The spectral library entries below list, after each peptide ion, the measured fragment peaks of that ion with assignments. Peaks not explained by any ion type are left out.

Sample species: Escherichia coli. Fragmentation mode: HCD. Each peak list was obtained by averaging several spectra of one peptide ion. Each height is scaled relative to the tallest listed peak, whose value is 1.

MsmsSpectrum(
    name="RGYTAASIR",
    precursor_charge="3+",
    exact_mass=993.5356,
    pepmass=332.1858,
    Mz=[74.061,86.097,136.075,158.092,175.119,214.130,288.202,349.198,375.234,377.192,446.271,450.246,478.241],
    height=[0.36,0.83,0.31,0.10,1.00,0.22,0.11,0.16,0.46,0.12,0.44,0.08,0.20],
    label=["immonium T","immonium L/I","immonium Y","y1-NH3","y1","b2","y2","a3","y3","b3","y4","a4","b4"]
)
P(correct): 99%